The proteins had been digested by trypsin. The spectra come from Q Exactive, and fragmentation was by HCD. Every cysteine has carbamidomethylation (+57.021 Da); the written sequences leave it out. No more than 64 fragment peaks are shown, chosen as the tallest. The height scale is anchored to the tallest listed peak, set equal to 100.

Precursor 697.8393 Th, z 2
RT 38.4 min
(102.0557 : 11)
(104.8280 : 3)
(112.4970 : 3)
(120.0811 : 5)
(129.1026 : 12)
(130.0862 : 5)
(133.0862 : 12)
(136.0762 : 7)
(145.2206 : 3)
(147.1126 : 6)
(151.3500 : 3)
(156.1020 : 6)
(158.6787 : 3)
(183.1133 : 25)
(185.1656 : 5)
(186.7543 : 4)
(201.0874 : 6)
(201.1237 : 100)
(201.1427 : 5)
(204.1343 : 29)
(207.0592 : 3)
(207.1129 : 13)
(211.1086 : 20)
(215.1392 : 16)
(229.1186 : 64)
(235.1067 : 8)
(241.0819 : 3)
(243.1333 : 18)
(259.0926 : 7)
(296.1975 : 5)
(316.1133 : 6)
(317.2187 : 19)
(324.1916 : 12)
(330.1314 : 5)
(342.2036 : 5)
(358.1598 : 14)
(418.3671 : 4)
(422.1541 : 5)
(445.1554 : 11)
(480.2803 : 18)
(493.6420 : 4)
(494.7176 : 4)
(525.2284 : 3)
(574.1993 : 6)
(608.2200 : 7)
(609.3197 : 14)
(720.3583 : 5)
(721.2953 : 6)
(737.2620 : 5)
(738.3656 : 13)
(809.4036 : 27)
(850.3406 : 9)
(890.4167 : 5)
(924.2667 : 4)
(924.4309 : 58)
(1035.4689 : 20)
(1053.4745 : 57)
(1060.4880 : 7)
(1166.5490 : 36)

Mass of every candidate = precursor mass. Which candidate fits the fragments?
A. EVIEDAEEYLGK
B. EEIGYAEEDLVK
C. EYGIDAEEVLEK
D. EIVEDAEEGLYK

A, sequence EVIEDAEEYLGK. Tally of matched b and y ions: 12 for A, 2 for B, 1 for C and 9 for D.

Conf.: very strong
Fragment matches: 201.12 a2; 229.12 b2; 924.43 y8; 1053.47 y9; 1166.55 y10; 204.13 y2; 809.40 y7; 211.11 b2-18; 1035.47 y9-18; 317.22 y3; 243.13 internal-IE; 480.28 y4; 215.14 internal-IE-28; 358.16 internal-IED; 609.32 y5; 738.37 y6; 129.10 y1-18; 324.19 b3-18; 445.16 internal-EDAE; 102.06 a1; 136.08 immonium Y; 259.09 internal-EE; 316.11 internal-EDA; 201.09 internal-AE; 147.11 y1; 342.20 b3; 330.13 internal-AEE; 130.09 y1-17; 422.15 internal-EEY; 720.36 y6-18; 241.08 internal-EE-18